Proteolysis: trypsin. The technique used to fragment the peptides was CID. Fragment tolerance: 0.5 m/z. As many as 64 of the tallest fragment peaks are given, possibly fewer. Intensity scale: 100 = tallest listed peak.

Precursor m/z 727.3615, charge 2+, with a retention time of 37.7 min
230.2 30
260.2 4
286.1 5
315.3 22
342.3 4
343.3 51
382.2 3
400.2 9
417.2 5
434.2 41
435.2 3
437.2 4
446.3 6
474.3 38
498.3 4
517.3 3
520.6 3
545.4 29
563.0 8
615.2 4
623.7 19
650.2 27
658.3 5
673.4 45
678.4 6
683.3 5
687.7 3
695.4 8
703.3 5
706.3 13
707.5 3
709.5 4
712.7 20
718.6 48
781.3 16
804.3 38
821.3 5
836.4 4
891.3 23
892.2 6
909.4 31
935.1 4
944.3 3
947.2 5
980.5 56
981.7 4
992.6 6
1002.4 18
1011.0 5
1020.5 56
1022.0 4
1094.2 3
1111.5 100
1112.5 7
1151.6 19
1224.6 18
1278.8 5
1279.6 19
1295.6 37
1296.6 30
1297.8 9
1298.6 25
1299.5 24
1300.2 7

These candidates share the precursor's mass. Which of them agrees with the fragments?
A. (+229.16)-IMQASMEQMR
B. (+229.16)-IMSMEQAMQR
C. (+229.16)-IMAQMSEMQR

Choose C, (+229.16)-IMAQMSEMQR. The b and y ion matches total 11 for A, 10 for B and 16 for C.

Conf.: 99%
Explained peaks: 1111.5 is y9; 1020.5 is b7; 980.5 is y8; 343.3 is b1; 718.6 is precursor-H2O++; 673.4 is b4; 434.2 is y3; 804.3 is b5; 474.3 is b2; 909.4 is y7; 545.4 is b3; 650.2 is y5; 891.3 is y7-H2O or b6; 315.3 is a1; 1151.6 is b8; 1279.6 is b9; 1002.4 is b7-H2O; 781.3 is y6; 1112.5 is y9 13C; 446.3 is a2; 992.6 is a7; 417.2 is y3-NH3; 286.1 is y2-NH3; 981.7 is y8 13C; 435.2 is y3 13C